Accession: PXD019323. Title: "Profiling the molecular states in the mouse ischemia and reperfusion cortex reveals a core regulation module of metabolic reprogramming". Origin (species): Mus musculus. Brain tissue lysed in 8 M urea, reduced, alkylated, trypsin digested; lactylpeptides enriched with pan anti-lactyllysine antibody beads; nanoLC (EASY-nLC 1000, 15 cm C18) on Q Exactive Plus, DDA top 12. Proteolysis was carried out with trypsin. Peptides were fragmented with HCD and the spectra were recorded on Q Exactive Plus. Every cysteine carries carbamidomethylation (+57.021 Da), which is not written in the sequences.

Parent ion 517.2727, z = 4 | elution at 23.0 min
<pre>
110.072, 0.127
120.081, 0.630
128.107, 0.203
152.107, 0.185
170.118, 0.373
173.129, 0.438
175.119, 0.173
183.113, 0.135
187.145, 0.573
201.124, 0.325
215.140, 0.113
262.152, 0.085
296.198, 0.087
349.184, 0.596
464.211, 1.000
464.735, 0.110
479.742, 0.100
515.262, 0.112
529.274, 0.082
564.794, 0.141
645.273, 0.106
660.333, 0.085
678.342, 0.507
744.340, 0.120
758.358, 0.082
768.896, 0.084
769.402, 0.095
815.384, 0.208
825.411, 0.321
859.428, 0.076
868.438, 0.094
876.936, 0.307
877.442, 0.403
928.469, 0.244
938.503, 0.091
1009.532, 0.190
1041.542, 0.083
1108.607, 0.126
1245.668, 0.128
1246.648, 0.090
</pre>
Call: VTLSEGPHHVALFK[hydroxyisobutyryl]DSSR
Certainty: strong
Lower-ranked matches: n/a
PTMs: hydroxyisobutyrylation on K14
Molecular formula: C91H144N26O29
Monoisotopic mass: 2065.0593 Da
Precursor mass error: +1.2 ppm
Explained intensity: 77%
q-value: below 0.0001
Observed mass: 2065.062 Da
Peaks accounted for: 175.119 (y1), 262.152 (y2), 349.184 (y3), 464.211 (y4), 678.342 (y5), 825.411 (y6), 938.503 (y7), 1009.532 (y8), 1108.607 (y9), 1245.668 (y10), 768.896 (y13^2), 876.936 (y15^2), 201.124 (b2), 479.742 (b9^2), 529.274 (b10^2), 564.794 (b11^2), 660.333 (y5-H2O), 183.113 (b2-H2O), 296.198 (b3-H2O), 173.129 (a2), 187.145 (internal TL-CO), 215.140 (internal TL), 110.072 (imm H), 120.081 (imm F), 769.402 (y13^2 M+1), 877.442 (y15^2 M+1)